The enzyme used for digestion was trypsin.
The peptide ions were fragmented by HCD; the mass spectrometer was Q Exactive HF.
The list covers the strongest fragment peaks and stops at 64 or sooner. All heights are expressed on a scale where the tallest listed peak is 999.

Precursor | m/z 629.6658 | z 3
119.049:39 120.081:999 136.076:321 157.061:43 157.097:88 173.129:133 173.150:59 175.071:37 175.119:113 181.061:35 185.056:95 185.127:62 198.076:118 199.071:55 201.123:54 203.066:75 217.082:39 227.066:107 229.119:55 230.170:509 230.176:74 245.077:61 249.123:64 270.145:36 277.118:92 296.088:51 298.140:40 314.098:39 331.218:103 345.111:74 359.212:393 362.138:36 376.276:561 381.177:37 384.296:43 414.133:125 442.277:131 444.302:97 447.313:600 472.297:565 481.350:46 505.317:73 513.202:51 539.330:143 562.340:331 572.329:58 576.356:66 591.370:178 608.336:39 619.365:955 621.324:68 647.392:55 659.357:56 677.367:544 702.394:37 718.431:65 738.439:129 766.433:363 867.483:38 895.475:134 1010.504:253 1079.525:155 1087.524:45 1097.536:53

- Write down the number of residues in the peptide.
  It has 12 residues.

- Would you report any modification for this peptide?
  Yes: a TMT 6/10/11-plex tag on the N-terminus and a TMT 6/10/11-plex tag on K12.

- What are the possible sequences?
  (+229.16)-ELFFEDSIDDAK(+229.16)
Conf.: very strong

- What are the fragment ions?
  imm F 120.08; SI-CO internal 173.13; DS-CO internal 175.07; DS-H2O internal 185.06; SI internal 201.12; DS internal 203.07; ED-CO internal 217.08; ED-H2O internal 227.07; ID internal 229.12; intact tag 230.17; ED internal 245.08; FE-CO internal 249.12; FE internal 277.12; a_1 331.22; b_1 359.21; y_1 376.28; a_2 444.30; y_2 447.31; b_2 472.30; y_3 562.34; a_3 591.37; b_3 619.37; y_4-H2O 659.36; y_4 677.37; a_4 738.44; b_4 766.43; a_5 867.48; b_5 895.48; b_6 1010.50; b_7-H2O 1079.53; b_7 1097.54